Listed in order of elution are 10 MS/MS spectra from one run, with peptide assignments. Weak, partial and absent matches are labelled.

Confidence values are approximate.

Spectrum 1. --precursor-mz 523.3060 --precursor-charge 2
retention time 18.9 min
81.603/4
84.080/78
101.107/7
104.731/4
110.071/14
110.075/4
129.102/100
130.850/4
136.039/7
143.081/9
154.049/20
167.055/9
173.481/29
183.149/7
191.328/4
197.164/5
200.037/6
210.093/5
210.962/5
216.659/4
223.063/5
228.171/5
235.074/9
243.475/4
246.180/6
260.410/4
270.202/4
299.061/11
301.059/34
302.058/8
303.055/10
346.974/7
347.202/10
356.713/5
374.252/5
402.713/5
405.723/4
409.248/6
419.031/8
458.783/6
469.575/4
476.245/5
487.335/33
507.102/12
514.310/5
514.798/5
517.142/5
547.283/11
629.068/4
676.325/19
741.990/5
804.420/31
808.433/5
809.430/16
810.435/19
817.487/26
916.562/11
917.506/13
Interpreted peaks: {"84.08": "imm. K-NH3", "101.11": "a1", "347.20": "y3", "402.71": "y7++", "476.25": "y4", "547.28": "y5", "676.33": "y6", "804.42": "y7", "917.51": "y8"}
Rank 1: KLKEAETRA
Conf.: 90%
Other candidates: none
Mods: none; Molecular formula: C44H80N14O15; Measured neutral mass: 1044.597 Da

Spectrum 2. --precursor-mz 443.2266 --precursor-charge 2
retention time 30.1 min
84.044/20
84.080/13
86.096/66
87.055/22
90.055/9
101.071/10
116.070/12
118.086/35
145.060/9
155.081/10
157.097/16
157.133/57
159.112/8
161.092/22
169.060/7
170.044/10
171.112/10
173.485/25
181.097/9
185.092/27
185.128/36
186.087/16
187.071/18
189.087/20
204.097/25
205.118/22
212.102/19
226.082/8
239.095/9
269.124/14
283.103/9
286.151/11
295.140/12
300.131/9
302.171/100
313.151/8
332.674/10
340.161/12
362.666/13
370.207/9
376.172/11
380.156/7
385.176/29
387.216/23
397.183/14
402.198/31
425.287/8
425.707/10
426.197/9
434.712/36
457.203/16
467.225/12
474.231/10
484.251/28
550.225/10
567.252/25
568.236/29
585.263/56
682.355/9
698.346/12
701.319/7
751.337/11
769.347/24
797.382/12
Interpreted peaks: {"84.04": "imm. Q-NH3", "86.10": "imm. L/I", "87.06": "imm. N", "90.06": "y1", "101.07": "imm. Q", "157.13": "a2", "185.13": "b2", "186.09": "y2-H2O", "187.07": "y2-NH3", "204.10": "y2", "295.14": "internal NPT-H2O", "300.13": "internal GQN", "313.15": "internal NPT", "340.16": "internal QNP", "370.21": "b4", "397.18": "internal GQNP", "402.20": "y4", "434.71": "prec-NH3++", "467.23": "b5-NH3", "484.25": "b5", "682.36": "b7", "701.32": "y7", "797.38": "y8-NH3"}
Rank 1: ALGQNPTNA
Conf.: 99%
Other candidates: none
Mods: none; Molecular formula: C36H60N12O14; Measured neutral mass: 884.439 Da

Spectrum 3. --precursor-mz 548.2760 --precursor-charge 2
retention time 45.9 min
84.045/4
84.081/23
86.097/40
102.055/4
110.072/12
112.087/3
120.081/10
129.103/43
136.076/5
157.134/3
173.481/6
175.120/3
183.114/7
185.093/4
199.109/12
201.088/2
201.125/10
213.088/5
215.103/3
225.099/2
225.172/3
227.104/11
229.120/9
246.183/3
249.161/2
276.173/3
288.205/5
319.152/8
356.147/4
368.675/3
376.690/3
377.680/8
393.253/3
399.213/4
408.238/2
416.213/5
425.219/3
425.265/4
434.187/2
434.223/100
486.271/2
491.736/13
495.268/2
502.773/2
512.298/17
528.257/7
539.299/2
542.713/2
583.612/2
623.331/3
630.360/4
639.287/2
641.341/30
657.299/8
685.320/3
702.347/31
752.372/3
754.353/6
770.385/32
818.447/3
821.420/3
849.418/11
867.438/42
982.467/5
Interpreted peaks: {"84.05": "imm. E-H2O", "86.10": "imm. L/I", "102.06": "imm. E", "110.07": "imm. H", "112.09": "imm. R-NH3", "185.09": "internal DP-CO", "199.11": "internal PE-CO", "201.13": "a2", "213.09": "internal DP", "225.10": "internal SH", "227.10": "internal PE", "229.12": "b2", "288.21": "y2", "356.15": "internal PEE", "376.69": "y6-H2O++", "408.24": "y3-NH3", "425.22": "y7-H2O++", "425.27": "y3", "434.22": "y7++", "491.74": "y8++", "495.27": "y4-NH3", "512.30": "y4", "623.33": "y5-H2O", "641.34": "y5", "752.37": "y6-H2O", "770.39": "y6", "867.44": "y7", "982.47": "y8"}
Rank 1: IDPEESHRL
Conf.: 99%
Other candidates: none
Mods: none; Molecular formula: C46H74N14O17; Protein match: Plectin (PLEC, Q15149); Position in protein: 4190-4198; Measured neutral mass: 1094.537 Da
Likely also present: RLSETDFKV, 2+, precursor 547.80. Ions: y2 246.18, y3 393.25, b4 486.27, b6 702.35, b7 849.42

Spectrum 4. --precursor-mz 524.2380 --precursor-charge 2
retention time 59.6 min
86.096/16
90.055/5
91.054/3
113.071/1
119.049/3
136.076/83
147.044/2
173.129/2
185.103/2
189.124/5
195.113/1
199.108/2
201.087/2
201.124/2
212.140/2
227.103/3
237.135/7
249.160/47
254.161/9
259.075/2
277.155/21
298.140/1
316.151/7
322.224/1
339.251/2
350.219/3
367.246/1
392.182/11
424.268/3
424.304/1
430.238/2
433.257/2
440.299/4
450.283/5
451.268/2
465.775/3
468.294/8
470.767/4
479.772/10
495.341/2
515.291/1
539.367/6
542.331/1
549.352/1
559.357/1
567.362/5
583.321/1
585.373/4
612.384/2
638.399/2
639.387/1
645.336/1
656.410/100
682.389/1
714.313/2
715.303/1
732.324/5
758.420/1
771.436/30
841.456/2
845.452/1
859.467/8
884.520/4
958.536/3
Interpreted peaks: none
Rank 1: no confident match
Measured neutral mass: 1046.461 Da

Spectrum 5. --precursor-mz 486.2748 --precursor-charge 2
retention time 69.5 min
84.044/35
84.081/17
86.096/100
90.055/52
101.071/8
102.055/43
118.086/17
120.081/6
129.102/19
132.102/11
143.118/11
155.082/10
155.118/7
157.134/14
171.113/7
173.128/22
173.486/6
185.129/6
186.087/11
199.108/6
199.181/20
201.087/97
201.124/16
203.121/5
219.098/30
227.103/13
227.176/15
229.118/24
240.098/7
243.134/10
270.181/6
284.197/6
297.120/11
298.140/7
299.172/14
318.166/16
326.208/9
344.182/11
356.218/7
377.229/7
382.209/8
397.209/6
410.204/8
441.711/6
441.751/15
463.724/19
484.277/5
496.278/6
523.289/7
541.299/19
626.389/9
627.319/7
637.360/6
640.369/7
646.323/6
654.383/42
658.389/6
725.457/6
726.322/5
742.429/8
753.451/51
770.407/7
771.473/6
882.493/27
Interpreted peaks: {"84.04": "imm. E-H2O", "86.10": "imm. L/I", "90.06": "y1", "101.07": "imm. Q", "102.06": "imm. E", "143.12": "internal GL-CO", "171.11": "internal GL", "186.09": "internal QG", "199.18": "a2", "201.09": "y2-H2O", "201.12": "internal VE-CO", "219.10": "y2", "227.18": "b2", "229.12": "internal VE", "243.13": "internal LE", "270.18": "internal GLV", "299.17": "internal QGL", "318.17": "y3", "356.22": "b3", "484.28": "b4", "523.29": "b5-H2O", "541.30": "b5", "626.39": "a6", "637.36": "b6-NH3", "654.38": "b6", "725.46": "a7", "753.45": "b7", "882.49": "b8"}
Rank 1: LLEQGLVEA
Conf.: 99%
Other candidates: none
Mods: none; Molecular formula: C43H74N10O15; Protein match: Histone-lysine N-methyltransferase NSD2 (NSD2, O96028); Position in protein: 178-186; Measured neutral mass: 970.535 Da

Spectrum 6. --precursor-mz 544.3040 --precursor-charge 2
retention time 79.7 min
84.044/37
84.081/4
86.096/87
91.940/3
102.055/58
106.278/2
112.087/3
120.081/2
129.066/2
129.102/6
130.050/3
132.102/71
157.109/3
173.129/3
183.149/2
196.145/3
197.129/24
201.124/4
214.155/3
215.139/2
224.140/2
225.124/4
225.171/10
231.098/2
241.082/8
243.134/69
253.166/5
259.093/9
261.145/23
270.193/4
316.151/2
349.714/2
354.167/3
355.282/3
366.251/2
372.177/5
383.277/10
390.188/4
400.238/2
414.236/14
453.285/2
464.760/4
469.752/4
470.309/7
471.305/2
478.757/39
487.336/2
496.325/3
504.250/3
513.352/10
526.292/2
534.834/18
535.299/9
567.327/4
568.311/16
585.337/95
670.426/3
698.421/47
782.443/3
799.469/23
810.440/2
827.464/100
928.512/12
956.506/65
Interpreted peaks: {"84.04": "imm. E-H2O", "86.10": "imm. L/I", "102.06": "imm. E", "112.09": "imm. R-NH3", "132.10": "y1", "173.13": "internal LS-CO", "201.12": "internal LS", "231.10": "internal EE-CO", "241.08": "internal EE-H2O", "243.13": "y2-H2O", "253.17": "b2-NH3", "259.09": "internal EE", "261.15": "y2", "270.19": "b2", "316.15": "internal LSD", "349.71": "b6++", "355.28": "a3", "366.25": "b3-NH3", "372.18": "y3-H2O", "383.28": "b3", "390.19": "y3", "414.24": "b7++", "453.29": "b4-NH3", "469.75": "b8-H2O++", "470.31": "b4", "478.76": "b8++", "535.30": "prec-H2O++", "567.33": "b5-H2O", "568.31": "b5-NH3", "585.34": "b5", "670.43": "a6", "698.42": "b6", "799.47": "a7", "810.44": "b7-NH3", "827.46": "b7", "928.51": "a8", "956.51": "b8"}
Rank 1: RLLSDLEEL
Conf.: 99%
Other candidates: none
Mods: none; Molecular formula: C47H82N12O17; Protein match: Coiled-coil domain-containing protein 28A (CCDC28A, Q8IWP9); Position in protein: 245-253; Measured neutral mass: 1086.593 Da

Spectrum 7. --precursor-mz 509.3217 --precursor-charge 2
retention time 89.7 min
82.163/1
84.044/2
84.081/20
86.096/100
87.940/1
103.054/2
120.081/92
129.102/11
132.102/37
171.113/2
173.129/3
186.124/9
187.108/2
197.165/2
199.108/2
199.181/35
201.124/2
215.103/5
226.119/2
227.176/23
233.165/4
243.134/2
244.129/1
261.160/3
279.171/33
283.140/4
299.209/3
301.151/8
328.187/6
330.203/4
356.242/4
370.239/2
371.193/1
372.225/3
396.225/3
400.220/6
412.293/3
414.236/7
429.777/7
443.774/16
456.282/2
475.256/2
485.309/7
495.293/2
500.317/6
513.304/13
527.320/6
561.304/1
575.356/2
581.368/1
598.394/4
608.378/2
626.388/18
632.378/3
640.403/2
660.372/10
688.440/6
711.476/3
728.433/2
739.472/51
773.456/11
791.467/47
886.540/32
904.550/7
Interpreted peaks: {"84.08": "imm. K-NH3", "86.10": "imm. L/I", "120.08": "imm. F", "132.10": "y1", "171.11": "internal LG", "186.12": "internal GK", "187.11": "internal DV-CO", "199.18": "a2", "215.10": "internal DV", "227.18": "b2", "244.13": "internal KD", "261.16": "y2-H2O", "279.17": "y2", "299.21": "internal LGK", "301.15": "internal GKD", "328.19": "internal DVL", "370.24": "b7++", "400.22": "internal GKDV", "412.29": "b4", "414.24": "internal LGKD", "443.77": "b8++", "456.28": "internal KDVL", "475.26": "internal DVLF", "500.32": "prec-H2O++", "527.32": "b5", "598.39": "a6", "608.38": "b6-H2O", "626.39": "b6", "711.48": "a7", "739.47": "b7", "773.46": "y7-H2O", "791.47": "y7", "886.54": "b8", "904.55": "y8"}
Rank 1: LLGKDVLFL
Conf.: 98%
Other candidates: none
Mods: none; Molecular formula: C50H84N10O12; Measured neutral mass: 1016.629 Da

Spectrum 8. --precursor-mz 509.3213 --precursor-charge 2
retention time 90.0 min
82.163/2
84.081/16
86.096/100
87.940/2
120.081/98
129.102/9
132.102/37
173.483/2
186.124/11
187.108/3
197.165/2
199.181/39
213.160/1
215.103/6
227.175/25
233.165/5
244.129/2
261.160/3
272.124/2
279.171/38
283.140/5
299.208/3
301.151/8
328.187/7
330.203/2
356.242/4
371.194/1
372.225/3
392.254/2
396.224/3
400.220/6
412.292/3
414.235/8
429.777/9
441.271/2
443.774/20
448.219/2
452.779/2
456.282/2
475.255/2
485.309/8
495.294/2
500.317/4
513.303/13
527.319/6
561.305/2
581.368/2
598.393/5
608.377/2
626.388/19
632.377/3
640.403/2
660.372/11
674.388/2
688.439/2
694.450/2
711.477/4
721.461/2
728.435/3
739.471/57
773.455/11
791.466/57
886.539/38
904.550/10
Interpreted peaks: {"84.08": "imm. K-NH3", "86.10": "imm. L/I", "120.08": "imm. F", "132.10": "y1", "186.12": "internal GK", "187.11": "internal DV-CO", "199.18": "a2", "213.16": "internal VL", "215.10": "internal DV", "227.18": "b2", "244.13": "internal KD", "261.16": "y2-H2O", "279.17": "y2", "299.21": "internal LGK", "301.15": "internal GKD", "328.19": "internal DVL", "392.25": "y3", "400.22": "internal GKDV", "412.29": "b4", "414.24": "internal LGKD", "443.77": "b8++", "452.78": "y8++", "456.28": "internal KDVL", "475.26": "internal DVLF", "500.32": "prec-H2O++", "527.32": "b5", "598.39": "a6", "608.38": "b6-H2O", "626.39": "b6", "711.48": "a7", "721.46": "b7-H2O", "739.47": "b7", "773.46": "y7-H2O", "791.47": "y7", "886.54": "b8", "904.55": "y8"}
Rank 1: LLGKDVLFL
Conf.: 98%
Other candidates: none
Mods: none; Molecular formula: C50H84N10O12; Measured neutral mass: 1016.628 Da

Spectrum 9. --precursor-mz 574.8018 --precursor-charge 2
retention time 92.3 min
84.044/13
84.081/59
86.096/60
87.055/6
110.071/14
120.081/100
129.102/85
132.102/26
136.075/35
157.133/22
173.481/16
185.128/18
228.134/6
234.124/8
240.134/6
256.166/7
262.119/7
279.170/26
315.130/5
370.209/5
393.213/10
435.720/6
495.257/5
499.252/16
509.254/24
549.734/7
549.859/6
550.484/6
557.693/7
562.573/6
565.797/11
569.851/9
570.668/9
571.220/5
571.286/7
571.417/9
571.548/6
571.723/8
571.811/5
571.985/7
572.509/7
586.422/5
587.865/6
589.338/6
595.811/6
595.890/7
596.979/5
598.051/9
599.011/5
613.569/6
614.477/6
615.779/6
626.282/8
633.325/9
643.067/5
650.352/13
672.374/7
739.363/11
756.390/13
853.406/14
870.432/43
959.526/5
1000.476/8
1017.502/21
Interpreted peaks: {"84.04": "imm. E-H2O", "86.10": "imm. L/I", "87.06": "imm. N", "120.08": "imm. F", "132.10": "y1", "157.13": "a2", "185.13": "b2", "228.13": "internal LN", "234.12": "internal NF-CO", "256.17": "b3", "262.12": "internal NF", "279.17": "y2", "315.13": "internal ANE", "370.21": "b4", "393.21": "y3", "499.25": "b5", "565.80": "prec-H2O++", "626.28": "b7-NH3", "633.33": "y6-NH3", "650.35": "y6", "739.36": "b8-NH3", "756.39": "b8", "853.41": "b9-NH3", "870.43": "b9", "1000.48": "b10-NH3", "1017.50": "b10"}
Rank 1: ALANESGLNFL
Conf.: 99%
Other candidates: none
Mods: none; Molecular formula: C51H81N13O17; Protein match: ATPase family gene 2 protein homolog A (AFG2A, Q8NB90); Position in protein: 680-690; Measured neutral mass: 1147.589 Da

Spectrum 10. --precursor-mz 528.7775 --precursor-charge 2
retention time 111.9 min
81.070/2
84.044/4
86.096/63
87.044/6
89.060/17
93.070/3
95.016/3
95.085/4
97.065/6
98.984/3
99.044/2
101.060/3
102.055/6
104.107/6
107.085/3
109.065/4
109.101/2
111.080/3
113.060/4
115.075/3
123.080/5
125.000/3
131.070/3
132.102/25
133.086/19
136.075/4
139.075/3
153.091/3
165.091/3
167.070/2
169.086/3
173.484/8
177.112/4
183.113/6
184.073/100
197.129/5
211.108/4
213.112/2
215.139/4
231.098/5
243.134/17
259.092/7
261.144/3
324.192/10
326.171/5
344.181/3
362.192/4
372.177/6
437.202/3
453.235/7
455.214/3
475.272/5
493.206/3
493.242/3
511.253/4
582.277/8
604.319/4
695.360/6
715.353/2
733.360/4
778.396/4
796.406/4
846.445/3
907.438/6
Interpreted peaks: {"84.04": "a1", "86.10": "imm. L/I", "102.06": "imm. E", "132.10": "y1", "183.11": "a2", "211.11": "b2", "243.13": "y2-H2O", "261.14": "y2", "324.19": "b3", "344.18": "y3-H2O", "362.19": "y3", "372.18": "internal LEE", "453.24": "b4", "475.27": "y4", "582.28": "b5", "604.32": "y5", "695.36": "b6", "715.35": "y6-H2O", "733.36": "y6", "778.40": "b7-H2O", "796.41": "b7", "846.45": "y7", "907.44": "b8-H2O"}
Rank 1: [-17.0265]-QVLEELTEL
Conf.: 99%
Other candidates: none
Mods: cyclisation to pyroglutamate on the N-terminus; Molecular formula: C47H77N9O18; Measured neutral mass: 1055.540 Da

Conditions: The analysed material came from Homo sapiens. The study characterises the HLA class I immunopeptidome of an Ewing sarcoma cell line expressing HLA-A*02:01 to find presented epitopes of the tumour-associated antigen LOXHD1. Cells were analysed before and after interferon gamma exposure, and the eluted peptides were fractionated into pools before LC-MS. Sample conditions: run type: fraction series; strain: SK-N-MC expressing HLA-A*02:01; material: cells; health: Ewing sarcoma; treatment: interferon gamma; dose: 100 IU/mL; time: 24 h; extract: HLA class I peptides (bb7.2 immunoprecipitation); fraction: 8. No digest: the peptides were measured without adding a protease. Spectra were acquired by HCD fragmentation; the instrument was Orbitrap Fusion.